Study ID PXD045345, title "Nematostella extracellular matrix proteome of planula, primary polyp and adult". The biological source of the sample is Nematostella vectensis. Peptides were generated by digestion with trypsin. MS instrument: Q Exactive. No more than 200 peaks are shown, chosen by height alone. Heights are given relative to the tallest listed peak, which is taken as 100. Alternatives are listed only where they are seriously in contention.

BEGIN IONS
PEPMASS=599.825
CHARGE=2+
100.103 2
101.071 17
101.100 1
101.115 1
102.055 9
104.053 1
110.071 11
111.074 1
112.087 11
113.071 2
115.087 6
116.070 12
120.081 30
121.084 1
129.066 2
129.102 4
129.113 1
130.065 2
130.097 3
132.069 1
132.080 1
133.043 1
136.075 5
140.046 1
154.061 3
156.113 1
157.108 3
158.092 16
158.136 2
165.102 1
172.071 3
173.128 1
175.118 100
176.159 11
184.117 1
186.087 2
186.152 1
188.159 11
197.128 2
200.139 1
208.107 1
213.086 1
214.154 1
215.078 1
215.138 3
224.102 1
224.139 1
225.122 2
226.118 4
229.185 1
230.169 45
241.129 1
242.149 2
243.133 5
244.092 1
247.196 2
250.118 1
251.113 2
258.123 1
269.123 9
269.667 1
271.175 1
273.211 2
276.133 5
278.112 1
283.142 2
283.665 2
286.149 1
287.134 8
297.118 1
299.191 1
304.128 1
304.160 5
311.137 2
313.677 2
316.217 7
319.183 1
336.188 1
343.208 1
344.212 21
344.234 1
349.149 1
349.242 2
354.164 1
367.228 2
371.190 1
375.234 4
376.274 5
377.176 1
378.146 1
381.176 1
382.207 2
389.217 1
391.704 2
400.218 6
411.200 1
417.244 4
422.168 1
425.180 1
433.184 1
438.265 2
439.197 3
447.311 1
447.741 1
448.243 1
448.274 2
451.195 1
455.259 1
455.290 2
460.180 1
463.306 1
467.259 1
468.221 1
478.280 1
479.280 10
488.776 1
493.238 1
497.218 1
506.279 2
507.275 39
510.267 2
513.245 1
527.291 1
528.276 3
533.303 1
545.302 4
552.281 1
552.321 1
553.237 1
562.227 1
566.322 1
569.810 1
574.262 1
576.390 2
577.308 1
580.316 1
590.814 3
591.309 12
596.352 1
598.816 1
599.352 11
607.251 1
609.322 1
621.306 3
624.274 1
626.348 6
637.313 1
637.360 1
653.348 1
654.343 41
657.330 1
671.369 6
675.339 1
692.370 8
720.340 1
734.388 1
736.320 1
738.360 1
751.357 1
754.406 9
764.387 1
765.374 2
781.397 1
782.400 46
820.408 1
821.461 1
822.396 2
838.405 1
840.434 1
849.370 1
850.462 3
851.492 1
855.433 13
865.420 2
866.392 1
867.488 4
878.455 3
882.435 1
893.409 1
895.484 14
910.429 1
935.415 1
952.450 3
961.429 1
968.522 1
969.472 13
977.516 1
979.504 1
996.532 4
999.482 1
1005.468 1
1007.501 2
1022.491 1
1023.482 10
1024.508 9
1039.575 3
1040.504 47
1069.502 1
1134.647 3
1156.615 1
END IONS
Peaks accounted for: y1 = 175.118, y2 = 304.160, y3 = 417.244, y4 = 545.302, y5 = 692.370, y6 = 855.433, b1 = 344.212, b2 = 507.275, b3 = 654.343, b4 = 782.400, b5 = 895.484, y1-H2O = 157.108, y1-NH3 = 158.092, y2-H2O = 286.149, y2-NH3 = 287.134, y3-NH3 = 400.218, y4-H2O = 527.291, y4-NH3 = 528.276, y5-NH3 = 675.339, y6-NH3 = 838.405, b3-NH3 = 637.313, b4-H2O = 764.387, b4-NH3 = 765.374, b5-NH3 = 878.455, b6-NH3 = 1007.501, a1 = 316.217, a2 = 479.280, a3 = 626.348, a4 = 754.406, a5 = 867.488, p-H2O++ = 590.814, p-NH3++ = 591.309, internal QL-CO = 214.154, internal LE-CO = 215.138, internal LE-H2O = 225.122, internal QL = 242.149, internal LE = 243.133, internal FQ = 276.133, internal YF-CO = 283.142, internal YF = 311.137, internal QLE = 371.190, internal FQL = 389.217, internal YFQ = 439.197, internal YFQL = 552.281, imm Q = 101.071, imm E = 102.055, imm R-NH3 = 112.087, imm F = 120.081, imm R = 129.113, imm Y = 136.075, whole tag = 230.169, imm F 13C = 121.084
Ranking:
#1 [TMT6plex]-NYFQLER | 99%
Molecular formula: C52[13C]4H84N13[15N]O15
Calculated monoisotopic mass: 1197.6345 Da
Share of listed intensity explained: 63%
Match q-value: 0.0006
From protein: Dynein regulatory complex subunit 4 (NEMVEDRAFT_v1g236895, A7S3W7)
Residues: 59-65
Species: Nematostella vectensis